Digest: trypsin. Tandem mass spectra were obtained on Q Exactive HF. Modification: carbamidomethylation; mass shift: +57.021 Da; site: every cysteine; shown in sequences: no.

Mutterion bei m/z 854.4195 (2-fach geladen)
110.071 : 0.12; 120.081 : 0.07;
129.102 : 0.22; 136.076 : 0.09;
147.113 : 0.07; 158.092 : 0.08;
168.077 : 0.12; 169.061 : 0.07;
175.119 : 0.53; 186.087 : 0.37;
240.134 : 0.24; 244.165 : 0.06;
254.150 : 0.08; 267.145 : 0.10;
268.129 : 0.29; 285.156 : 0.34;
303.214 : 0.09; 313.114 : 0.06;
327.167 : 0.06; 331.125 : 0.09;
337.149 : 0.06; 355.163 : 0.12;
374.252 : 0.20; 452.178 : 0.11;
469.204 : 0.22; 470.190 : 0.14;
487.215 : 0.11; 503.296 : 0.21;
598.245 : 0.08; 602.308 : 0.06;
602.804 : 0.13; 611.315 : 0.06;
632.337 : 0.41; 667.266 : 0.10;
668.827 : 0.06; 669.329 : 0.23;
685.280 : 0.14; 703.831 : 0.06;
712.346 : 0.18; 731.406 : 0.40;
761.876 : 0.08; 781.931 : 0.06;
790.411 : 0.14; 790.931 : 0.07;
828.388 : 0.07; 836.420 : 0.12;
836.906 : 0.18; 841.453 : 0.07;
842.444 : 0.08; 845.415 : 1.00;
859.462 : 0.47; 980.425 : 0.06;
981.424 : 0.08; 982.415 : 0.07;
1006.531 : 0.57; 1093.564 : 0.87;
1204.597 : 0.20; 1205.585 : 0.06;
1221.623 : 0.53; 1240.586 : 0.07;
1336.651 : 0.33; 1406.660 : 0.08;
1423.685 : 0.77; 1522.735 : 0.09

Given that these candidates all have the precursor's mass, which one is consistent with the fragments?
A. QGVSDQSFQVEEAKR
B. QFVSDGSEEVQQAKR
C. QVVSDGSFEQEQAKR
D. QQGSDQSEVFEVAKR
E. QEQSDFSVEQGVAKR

(A)
Matching the b and y ions to the spectrum gives 19 for A, 3 for B, 3 for C, 3 for D and 3 for E.

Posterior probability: 99%
Peak annotations: [(120.08, "Imm-F"), (158.09, "a2+"), (168.08, "b2-H2O+"), (169.06, "b2-NH3+"), (175.12, "y1+"), (186.09, "b2+"), (267.15, "b3-H2O+"), (268.13, "b3-NH3+"), (285.16, "b3+"), (303.21, "y2+"), (313.11, "SDQ-H2O internal"), (331.13, "SDQ internal"), (355.16, "b4-NH3+"), (374.25, "y3+"), (469.20, "b5-H2O+"), (470.19, "b5-NH3+"), (487.22, "b5+"), (503.30, "y4+"), (598.25, "b6-NH3+"), (602.31, "y10-H2O++"), (602.80, "y10-NH3++"), (611.32, "y10++"), (632.34, "y5+"), (668.83, "y11++"), (685.28, "b7-NH3+"), (703.83, "y12-NH3++"), (712.35, "y12++"), (731.41, "y6+"), (761.88, "y13++"), (841.45, "y7-H2O+"), (842.44, "y7-NH3+"), (845.42, "p-H2O++"), (859.46, "y7+"), (1006.53, "y8+"), (1093.56, "y9+"), (1204.60, "y10-NH3+"), (1221.62, "y10+"), (1336.65, "y11+"), (1406.66, "y12-NH3+"), (1423.69, "y12+")]